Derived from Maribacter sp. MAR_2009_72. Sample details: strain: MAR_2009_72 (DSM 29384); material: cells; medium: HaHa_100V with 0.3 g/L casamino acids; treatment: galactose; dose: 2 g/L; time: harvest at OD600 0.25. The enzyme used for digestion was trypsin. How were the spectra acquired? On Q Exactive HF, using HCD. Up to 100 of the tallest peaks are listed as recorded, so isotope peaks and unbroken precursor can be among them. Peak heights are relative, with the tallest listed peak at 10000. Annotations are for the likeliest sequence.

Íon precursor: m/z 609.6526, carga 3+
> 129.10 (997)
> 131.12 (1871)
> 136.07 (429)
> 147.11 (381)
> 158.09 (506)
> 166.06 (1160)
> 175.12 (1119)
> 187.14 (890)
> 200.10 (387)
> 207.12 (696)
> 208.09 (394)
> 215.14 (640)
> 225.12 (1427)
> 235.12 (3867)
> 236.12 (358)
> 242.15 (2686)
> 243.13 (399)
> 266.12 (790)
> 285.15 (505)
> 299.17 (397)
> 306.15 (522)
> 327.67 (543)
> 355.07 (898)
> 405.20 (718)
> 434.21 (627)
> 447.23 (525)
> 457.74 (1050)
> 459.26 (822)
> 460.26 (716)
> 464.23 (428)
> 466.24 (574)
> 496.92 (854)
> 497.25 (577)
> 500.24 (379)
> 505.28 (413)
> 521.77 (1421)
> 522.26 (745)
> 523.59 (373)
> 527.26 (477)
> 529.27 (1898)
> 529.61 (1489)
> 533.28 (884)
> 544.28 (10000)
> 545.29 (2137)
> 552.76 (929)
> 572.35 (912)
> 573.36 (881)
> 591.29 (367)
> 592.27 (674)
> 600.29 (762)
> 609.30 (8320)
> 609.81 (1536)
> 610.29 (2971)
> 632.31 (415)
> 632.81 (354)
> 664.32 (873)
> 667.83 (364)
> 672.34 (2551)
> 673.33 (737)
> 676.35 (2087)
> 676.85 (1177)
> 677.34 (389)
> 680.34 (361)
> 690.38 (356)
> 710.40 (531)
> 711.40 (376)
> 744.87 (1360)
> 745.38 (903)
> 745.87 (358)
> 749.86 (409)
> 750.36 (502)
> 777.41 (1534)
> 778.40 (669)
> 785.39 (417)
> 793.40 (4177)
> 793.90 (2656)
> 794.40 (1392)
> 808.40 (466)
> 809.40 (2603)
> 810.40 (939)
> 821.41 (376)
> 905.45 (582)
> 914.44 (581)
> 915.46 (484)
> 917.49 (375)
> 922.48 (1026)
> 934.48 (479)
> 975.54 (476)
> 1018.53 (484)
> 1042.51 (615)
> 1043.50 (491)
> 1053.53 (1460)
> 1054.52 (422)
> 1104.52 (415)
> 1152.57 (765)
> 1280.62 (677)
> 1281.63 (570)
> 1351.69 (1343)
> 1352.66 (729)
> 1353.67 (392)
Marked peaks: 544.28 [y6], 793.40 [y15++], 235.12 [internal PH], 242.15 [b2], 793.90 [y15++ isotope], 809.40 [y8], 672.34 [y7], 545.29 [y6 isotope], 676.35 [y13++], 529.27 [y15+++], 529.61 [y15+++ isotope], 1053.53 [y10], 225.12 [b2-NH3], 794.40 [y15++ 2nd isotope], 744.87 [y14++], 1351.69 [y13], 676.85 [y13++ isotope], 175.12 [y1], 922.48 [y9], 745.38 [y14++ isotope], 664.32 [internal PHAQVM], 496.92 [y14+++], 266.12 [internal HQ], 1152.57 [y11], 405.20 [y8++], 207.12 [internal PH-CO], 905.45 [b8], 327.67 [y7-H2O++], 447.23 [y5], 158.09 [y1-NH3], 1018.53 [b9], 527.26 [y10++], 632.31 [y12-NH3++], 299.17 [internal AQV], 200.10 [internal AQ], 667.83 [y13-NH3++], 236.12 [internal PH isotope], 632.81 [y12-NH3++ isotope]
Assignment: IQPHAQVMIHQPSGGAR (prob. 99%)
PTMs: none; Monoisotopic mass: 1825.9370 Da; Intensity explained: 53%; Order not shown by the fragments: I1-Q2, A5-Q6, S13-A16